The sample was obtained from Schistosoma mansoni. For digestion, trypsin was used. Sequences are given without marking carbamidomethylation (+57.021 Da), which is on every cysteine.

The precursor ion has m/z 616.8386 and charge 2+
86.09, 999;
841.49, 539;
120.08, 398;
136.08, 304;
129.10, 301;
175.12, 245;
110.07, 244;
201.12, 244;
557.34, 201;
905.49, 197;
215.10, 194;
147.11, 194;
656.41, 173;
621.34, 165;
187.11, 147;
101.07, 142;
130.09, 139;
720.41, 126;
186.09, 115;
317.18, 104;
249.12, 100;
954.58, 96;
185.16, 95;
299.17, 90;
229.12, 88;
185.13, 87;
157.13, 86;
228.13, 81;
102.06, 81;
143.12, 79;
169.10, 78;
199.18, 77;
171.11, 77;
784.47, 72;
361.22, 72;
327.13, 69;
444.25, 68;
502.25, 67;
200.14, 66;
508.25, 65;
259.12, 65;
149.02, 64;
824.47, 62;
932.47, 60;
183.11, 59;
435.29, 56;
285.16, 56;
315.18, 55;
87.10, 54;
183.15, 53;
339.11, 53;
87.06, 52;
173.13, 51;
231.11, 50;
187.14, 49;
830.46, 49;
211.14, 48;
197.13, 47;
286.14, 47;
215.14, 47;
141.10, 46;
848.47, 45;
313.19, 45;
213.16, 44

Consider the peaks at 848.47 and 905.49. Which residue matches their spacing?
The residue matching the gap of 57.02 is glycine (G), residue mass 57.02.

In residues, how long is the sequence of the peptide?
The peptide is 11 residues long.

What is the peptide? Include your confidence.
VDIGQVIM[Oxidation]SVR
Match confidence: 99%

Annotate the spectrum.
175.12 y_1, 361.22 y_3, 508.25 y_4, 621.34 y_5, 720.41 y_6, 848.47 y_7, 905.49 y_8, 215.10 b_2, 444.25 y_4-CH4SO, 557.34 y_5-CH4SO, 656.41 y_6-CH4SO, 784.47 y_7-CH4SO, 830.46 y_7-H2O, 841.49 y_8-CH4SO, 954.58 y_9-CH4SO, 187.11 a_2, 101.07 imm Q

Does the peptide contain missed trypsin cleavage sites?
None were missed.

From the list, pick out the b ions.
b2.